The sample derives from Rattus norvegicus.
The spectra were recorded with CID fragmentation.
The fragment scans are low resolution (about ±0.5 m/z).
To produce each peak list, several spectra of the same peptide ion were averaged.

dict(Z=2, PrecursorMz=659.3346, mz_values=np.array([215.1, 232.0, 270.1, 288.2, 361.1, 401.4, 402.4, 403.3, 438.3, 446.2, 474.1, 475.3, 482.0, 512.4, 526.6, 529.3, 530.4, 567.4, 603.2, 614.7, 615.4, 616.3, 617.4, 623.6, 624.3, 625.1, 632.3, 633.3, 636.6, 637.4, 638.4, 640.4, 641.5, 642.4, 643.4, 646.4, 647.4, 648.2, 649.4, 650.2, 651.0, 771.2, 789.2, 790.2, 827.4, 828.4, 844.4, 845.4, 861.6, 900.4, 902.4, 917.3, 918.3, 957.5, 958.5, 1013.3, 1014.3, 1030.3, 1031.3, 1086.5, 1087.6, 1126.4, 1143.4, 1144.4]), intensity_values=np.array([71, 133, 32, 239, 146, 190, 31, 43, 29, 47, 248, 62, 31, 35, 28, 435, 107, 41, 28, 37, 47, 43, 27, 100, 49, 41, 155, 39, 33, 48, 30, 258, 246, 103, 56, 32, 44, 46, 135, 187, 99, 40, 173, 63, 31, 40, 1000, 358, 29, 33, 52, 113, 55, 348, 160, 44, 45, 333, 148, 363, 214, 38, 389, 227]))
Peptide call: AC[+57.0215]ELWEQILR
Reliability: 99%
Mods: carbamidomethylation on C2 | Theoretical neutral mass: 1316.6547 Da | Explained intensity: 78% | Cleavages seen: 8 of 9 | Order not fixed by the main ion series: W5-E6
Labelled peaks:
232.0 b2
270.1 y2-H2O
288.2 y2
361.1 b3
401.4 y3
402.4 y3 13C
446.2 a4
474.1 b4
475.3 b4 13C
529.3 y4
530.4 y4 13C
623.6 y9 2+
640.4 y5-H2O
650.2 precursor-H2O 2+
771.2 b6-H2O
789.2 b6
790.2 b6 13C
827.4 y6-NH3
844.4 y6
845.4 y6 13C
900.4 b7-NH3
917.3 b7
918.3 b7 13C
957.5 y7
958.5 y7 13C
1013.3 b8-NH3
1030.3 b8
1031.3 b8 13C
1086.5 y8
1087.6 y8 13C
1126.4 b9-NH3
1143.4 b9
1144.4 b9 13C